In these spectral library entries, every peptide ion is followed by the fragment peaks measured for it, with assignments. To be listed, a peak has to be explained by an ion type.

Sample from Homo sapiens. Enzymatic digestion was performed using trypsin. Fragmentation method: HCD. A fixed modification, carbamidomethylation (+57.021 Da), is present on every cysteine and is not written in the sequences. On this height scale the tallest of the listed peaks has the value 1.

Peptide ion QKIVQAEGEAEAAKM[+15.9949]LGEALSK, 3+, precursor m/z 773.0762
102.056 → 0.014 (imm(E))
120.081 → 0.015 (b2-H2O++)
129.103 → 0.193 (y1-H2O)
147.113 → 0.071 (y1)
177.112 → 0.085 (b3-NH3++)
228.134 → 0.025 (internal-VQ)
234.145 → 0.123 (y2)
239.150 → 0.107 (b2-H2O)
240.134 → 0.127 (b2-NH3)
257.160 → 0.023 (b2)
341.219 → 0.032 (internal-IVQ)
353.218 → 0.038 (b3-NH3)
370.244 → 0.095 (b3)
418.267 → 0.017 (y4)
451.300 → 0.018 (b4-H2O)
452.288 → 0.023 (b4-NH3)
527.779 → 0.017 (b10++)
567.815 → 0.025 (y11++)
604.327 → 0.024 (y6)
654.337 → 0.022 (b13-H2O++)
718.376 → 0.020 (b14-H2O++)
751.738 → 0.070 (p-CH4SO+++)
760.885 → 0.060 (y15++)
761.387 → 0.073 (y15++ isotope)
767.072 → 0.618 (p-H2O+++)
767.402 → 1.000 (p-NH3+++)
825.411 → 0.029 (y16++)
860.930 → 0.177 (y17++)
916.440 → 0.069 (y18-NH3++)
924.956 → 0.125 (y18++)
974.496 → 0.188 (y19++)
1031.029 → 0.135 (y20++)
P(correct): 99%

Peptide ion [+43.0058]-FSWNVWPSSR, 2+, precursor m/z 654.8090
191.081 → 0.139 (b1)
246.124 → 0.083 (internal-SW-CO)
256.107 → 0.030 (internal-SW-H2O)
274.118 → 0.109 (internal-SW)
278.113 → 0.079 (b2)
301.129 → 0.135 (internal-WN)
349.183 → 0.034 (y3)
388.160 → 0.175 (internal-SWN)
428.223 → 0.030 (y4-H2O)
429.207 → 0.084 (y4-NH3)
436.195 → 0.040 (a3)
446.181 → 0.062 (b3-H2O)
446.235 → 1.000 (y4)
464.191 → 0.058 (b3)
487.231 → 0.036 (internal-SWNV)
560.225 → 0.032 (b4-H2O)
578.234 → 0.097 (b4)
614.302 → 0.035 (y5-H2O)
615.286 → 0.055 (y5-NH3)
632.314 → 0.940 (y5)
660.280 → 0.034 (b5-NH3)
677.301 → 0.167 (b5)
731.382 → 0.342 (y6)
828.394 → 0.063 (y7-NH3)
845.424 → 0.574 (y7)
1031.499 → 0.116 (y8)
1118.536 → 0.224 (y9)
P(correct): 99%